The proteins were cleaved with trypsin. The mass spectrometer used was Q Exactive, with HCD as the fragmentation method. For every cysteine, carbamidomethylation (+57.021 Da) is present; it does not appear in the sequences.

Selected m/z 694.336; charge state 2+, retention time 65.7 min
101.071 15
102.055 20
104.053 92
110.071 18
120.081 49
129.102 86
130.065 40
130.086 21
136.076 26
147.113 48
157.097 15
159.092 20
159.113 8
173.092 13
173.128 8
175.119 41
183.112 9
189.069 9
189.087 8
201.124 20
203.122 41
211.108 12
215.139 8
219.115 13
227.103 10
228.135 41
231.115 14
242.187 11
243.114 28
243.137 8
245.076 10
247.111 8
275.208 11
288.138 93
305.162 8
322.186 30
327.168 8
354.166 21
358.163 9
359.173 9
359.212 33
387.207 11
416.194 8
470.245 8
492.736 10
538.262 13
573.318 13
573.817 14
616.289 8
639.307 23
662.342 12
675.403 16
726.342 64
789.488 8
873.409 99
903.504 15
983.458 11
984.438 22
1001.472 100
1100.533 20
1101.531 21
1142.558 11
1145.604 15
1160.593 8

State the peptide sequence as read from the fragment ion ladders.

The precursor has m/z 694.336 and charge 2+, which gives a neutral mass of 1386.657 Da.

y ions in order from the C-terminus, measured from water plus a proton (19.018):
y1 175.119: +156.101 = R
y2 322.186: +147.067 = F
y4 538.262: +216.076 = a gap (could be D + T, or E + S, in either order)
y5 639.307: +101.045 = T
y6 726.342: +87.035 = S
y7 873.409: +147.067 = F
y8 1001.472: +128.063 = Q
y9 1100.533: +99.061 = V
Last y -> MH+ (whole peptide): 287.13 = a gap (could be M + R, or T + W, in either order)

b-ion ladder, read starting at the N-terminus, from a single proton (1.007):
b(n) 157.097: +156.090 = a gap (could be R, or G + V, in either order)
b(n) 288.138: +131.041 = M
b(n) 387.207: +99.069 = V
b(n) 662.342: +275.135 = a gap (could be F + Q, or K + M(+15.99), in either order)

Result: (156.090 Da)MVQFST(216.076 Da)FR, incomplete where a mass is shown.

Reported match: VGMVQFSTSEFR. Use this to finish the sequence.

156.090: VG, 156.090 by calculation
216.076: SE, 216.075 by calculation
The whole peptide comes to 1386.660 Da, against 1386.657 measured.

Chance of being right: 99%
What each peak is:
y1: 175.119
y2: 322.186
y4: 538.262
y5: 639.307
y6: 726.342
y7: 873.409
y8: 1001.472
y9: 1100.533
y10++: 616.289
b2: 157.097
b3: 288.138
b4: 387.207
b6: 662.342
y2-NH3: 305.162
y8-H2O: 983.458
y8-NH3: 984.438
a2: 129.102
a4: 359.212
internal GM: 189.069
internal ST: 189.087
internal MV-CO: 203.122
internal VQ: 228.135
internal MV: 231.115
internal MVQ: 359.173
internal GMVQ: 416.194
imm Q: 101.071
imm E: 102.055
imm M: 104.053
imm F: 120.081
y9 isotope: 1101.531